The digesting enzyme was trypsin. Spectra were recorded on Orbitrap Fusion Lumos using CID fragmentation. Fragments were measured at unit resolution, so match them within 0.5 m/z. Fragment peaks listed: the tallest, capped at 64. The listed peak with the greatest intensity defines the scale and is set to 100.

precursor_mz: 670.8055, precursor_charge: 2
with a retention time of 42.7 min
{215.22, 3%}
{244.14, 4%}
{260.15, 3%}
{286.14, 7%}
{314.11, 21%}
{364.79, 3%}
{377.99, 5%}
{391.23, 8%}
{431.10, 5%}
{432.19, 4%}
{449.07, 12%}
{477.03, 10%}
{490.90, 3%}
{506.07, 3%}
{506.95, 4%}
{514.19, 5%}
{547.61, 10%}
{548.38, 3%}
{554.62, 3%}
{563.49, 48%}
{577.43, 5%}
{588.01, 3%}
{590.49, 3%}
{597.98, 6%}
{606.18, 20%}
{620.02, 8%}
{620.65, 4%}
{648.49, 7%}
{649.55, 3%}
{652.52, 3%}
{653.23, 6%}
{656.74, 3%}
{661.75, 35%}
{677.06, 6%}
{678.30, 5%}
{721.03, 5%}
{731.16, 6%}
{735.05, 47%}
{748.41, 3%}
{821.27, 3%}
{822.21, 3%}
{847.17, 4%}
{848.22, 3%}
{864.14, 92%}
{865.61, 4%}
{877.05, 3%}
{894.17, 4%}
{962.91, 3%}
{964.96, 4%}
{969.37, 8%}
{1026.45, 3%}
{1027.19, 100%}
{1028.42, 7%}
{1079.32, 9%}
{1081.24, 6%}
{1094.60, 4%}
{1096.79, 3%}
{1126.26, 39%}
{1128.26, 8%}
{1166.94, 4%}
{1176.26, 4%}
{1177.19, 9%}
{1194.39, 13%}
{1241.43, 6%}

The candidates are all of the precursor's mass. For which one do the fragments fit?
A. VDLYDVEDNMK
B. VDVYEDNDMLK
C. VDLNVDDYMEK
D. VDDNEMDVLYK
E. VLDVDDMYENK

B fits best. Counting the matched b and y ions gives 9 for A, 19 for B, 7 for C, 7 for D and 4 for E.

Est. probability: 99%
Ion assignments: 260.15 [y2]; 314.11 [b3]; 391.23 [y3]; 449.07 [a4]; 477.03 [b4]; 506.07 [y4]; 514.19 [y8^2+]; 563.49 [y9^2+]; 588.01 [b5-18]; 606.18 [b5]; 620.02 [y5]; 661.75 [precursor-18^2+]; 721.03 [b6]; 735.05 [y6]; 847.17 [y7-17]; 864.14 [y7]; 1027.19 [y8]; 1081.24 [b9]; 1126.26 [y9]; 1176.26 [b10-18]; 1177.19 [b10-17]; 1194.39 [b10]; 1241.43 [y10]